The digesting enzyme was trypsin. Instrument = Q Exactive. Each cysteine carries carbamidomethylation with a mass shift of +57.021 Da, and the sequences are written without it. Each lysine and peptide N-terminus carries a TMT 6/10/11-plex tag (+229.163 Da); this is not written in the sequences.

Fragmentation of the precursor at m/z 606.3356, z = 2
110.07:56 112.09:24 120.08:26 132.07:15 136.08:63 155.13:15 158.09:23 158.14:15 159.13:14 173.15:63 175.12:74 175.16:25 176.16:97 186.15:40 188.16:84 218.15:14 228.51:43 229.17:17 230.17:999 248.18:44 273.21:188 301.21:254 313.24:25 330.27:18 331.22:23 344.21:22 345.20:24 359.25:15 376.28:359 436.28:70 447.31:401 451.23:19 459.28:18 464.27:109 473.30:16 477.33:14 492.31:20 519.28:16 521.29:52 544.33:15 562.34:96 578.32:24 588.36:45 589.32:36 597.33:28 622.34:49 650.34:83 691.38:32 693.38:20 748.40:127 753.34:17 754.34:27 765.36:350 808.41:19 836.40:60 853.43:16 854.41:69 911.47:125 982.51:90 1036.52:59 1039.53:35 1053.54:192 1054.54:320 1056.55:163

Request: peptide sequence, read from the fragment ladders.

Precursor neutral mass is 1210.657 Da (m/z 606.3356, charge state 2+).

Beginning at water plus a proton (19.018), read the y ions from the C-terminus:
y1 376.28: +357.26 = K(+229.16)
y2 447.31: +71.03 = A
y3 562.34: +115.03 = D
y4 691.38: +129.04 = E
y5 748.40: +57.02 = G
y6 911.47: +163.07 = Y
Delta mass, final y ion to intact peptide (MH+): 300.19 = A with the terminal +229.16

b series from the N-terminal end, starting value H+ (1.007):
b1 301.21: +300.20 = A with the terminal +229.16
b2 464.27: +163.06 = Y
b3 521.29: +57.02 = G
b4 650.34: +129.05 = E
b5 765.36: +115.02 = D
b6 836.40: +71.04 = A
Interval from the last b ion to the full peptide (MH+ less H2O): 357.25 = K(+229.16)

So the match is AYGEDAK, and its mass works out to 1210.660 Da.

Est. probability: 98%
Peak annotations:
mz,ion
136.08,imm Y
230.17,tag ion
273.21,a1
301.21,b1
359.25,y1-NH3
376.28,y1
436.28,a2
447.31,y2
464.27,b2
521.29,b3
544.33,y3-H2O
562.34,y3
597.33,precursor-H2O²⁺
622.34,a4
650.34,b4
691.38,y4
748.40,y5
765.36,b5
808.41,a6
836.40,b6
911.47,y6